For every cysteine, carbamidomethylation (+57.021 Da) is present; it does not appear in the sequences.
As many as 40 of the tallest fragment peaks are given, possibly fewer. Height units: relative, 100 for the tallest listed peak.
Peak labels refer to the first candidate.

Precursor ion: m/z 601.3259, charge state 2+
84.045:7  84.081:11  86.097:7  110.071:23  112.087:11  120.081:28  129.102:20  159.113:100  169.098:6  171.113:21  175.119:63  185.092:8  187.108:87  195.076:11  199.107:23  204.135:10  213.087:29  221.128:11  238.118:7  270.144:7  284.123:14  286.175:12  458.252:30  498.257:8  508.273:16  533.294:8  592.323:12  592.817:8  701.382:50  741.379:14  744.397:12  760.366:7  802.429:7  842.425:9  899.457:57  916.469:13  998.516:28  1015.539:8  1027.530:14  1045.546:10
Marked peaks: imm R-NH3 (112.087), a2 (159.113), b2-H2O (169.098), y1 (175.119), b2 (187.108), b3 (286.175), y3 (458.252), y9++ (508.273), precursor-H2O++ (592.323), y5 (701.382), y6-NH3 (741.379), b8 (744.397), y7-NH3 (842.425), y8 (916.469), y9-NH3 (998.516), y9 (1015.539), b10 (1027.530)
Proposed peptide: SVVGTGSRPWR
Match probability: 99%
Modified residues: none
Elemental formula: C52H84N18O15
Calculated mass: 1200.6364 Da
Mass error: +0.7 ppm
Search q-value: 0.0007
From protein: tRNA/rRNA methyltransferase SpoU type domain-containing protein (LtaPh_2418100, A0A640KIY7)
Residues: 21-31
Taxon: Leishmania tarentolae
Termini: one end was not made by the enzyme
Residues the ladder does not order: S1-V2, G4-G6, S7-R8, P9-W10

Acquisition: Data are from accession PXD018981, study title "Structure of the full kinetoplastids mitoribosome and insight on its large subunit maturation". The study's record names Leishmania tarentolae and Trypanosoma cruzi cruzi. Cryo-EM study of mitoribosomes purified from the kinetoplastid parasites Leishmania tarentolae and Trypanosoma cruzi. Proteomics of the purified mitoribosome samples identifies their protein composition. The two species are analysed separately, without a treatment comparison. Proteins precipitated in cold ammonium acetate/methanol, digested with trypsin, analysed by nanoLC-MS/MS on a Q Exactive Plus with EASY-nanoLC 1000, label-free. enzyme=trypsin. Fragmentation: HCD.